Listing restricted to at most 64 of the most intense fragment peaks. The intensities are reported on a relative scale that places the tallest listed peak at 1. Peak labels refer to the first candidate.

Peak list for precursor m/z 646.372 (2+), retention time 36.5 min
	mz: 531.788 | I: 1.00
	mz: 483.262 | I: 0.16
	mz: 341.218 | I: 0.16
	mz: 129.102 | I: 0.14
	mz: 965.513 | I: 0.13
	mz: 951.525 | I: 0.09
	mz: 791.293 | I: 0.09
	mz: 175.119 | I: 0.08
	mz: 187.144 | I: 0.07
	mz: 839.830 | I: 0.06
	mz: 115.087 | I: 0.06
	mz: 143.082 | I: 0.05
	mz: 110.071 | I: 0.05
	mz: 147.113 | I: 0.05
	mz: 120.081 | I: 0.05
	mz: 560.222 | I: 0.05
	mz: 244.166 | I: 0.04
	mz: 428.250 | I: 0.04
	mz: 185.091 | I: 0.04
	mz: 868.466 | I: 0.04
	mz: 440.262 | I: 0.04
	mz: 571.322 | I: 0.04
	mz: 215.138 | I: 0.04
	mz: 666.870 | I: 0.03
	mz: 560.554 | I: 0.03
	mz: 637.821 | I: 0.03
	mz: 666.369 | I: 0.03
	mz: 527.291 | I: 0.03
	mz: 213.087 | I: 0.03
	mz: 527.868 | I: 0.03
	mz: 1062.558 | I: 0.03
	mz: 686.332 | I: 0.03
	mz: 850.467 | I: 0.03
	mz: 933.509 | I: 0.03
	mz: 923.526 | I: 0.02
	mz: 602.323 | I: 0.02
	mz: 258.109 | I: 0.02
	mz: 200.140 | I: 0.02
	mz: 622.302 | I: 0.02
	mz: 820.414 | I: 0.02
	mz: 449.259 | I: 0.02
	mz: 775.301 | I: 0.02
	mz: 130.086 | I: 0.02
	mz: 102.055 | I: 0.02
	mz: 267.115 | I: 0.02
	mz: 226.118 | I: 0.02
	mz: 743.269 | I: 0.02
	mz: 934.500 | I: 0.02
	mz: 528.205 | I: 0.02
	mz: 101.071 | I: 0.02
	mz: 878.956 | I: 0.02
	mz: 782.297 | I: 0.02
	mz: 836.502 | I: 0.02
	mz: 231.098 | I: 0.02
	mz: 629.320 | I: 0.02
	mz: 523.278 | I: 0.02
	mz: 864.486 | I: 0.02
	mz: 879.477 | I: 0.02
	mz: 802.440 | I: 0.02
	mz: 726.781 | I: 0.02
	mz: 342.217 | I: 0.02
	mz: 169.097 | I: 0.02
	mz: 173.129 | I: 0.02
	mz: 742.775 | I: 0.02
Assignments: 102.055 imm(E) | 129.102 y1-H2O+ | 130.086 y1-NH3+ | 147.113 y1+ | 244.166 y2+ | 341.218 y3+ | 428.250 y4+ | 571.322 b5+ | 836.502 a8+ | 864.486 b8+ | 923.526 a9+ | 933.509 b9-H2O+ | 934.500 b9-NH3+ | 951.525 b9+
Putative peptide: REATLPPVSPPK (confidence 0.90)
Modified residues: none
Molecular formula: C58H98N16O17
Theoretical neutral mass: 1290.7296 Da
Matched intensity: 21%
Backbone bonds with an ion: 5 of 11
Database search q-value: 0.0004
Protein match: Eukaryotic translation initiation factor 4 gamma 1 (Eif4g1, Q6NZJ6)
Residues: 1223-1234
Probably mixed in: ETPPGGNLSPAPR/2 at m/z 646.83, with 175.119 y1+ | 231.098 b2+ | 440.262 y4+ | 527.291 y5+ | 868.466 y9+ | 965.513 y10+

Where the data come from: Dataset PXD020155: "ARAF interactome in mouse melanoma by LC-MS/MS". Origin (species): Mus musculus. Conditions of this sample: strain: NRAS-mutated mouse melanoma cells; material: cultured melanoma cells; medium: HAM F-12 with 10% fetal bovine serum; extract: anti-ARAF immunoprecipitation, on-bead tryptic digest. Protein cleavage by trypsin. Instrument and fragmentation method: Q Exactive HF-X, HCD.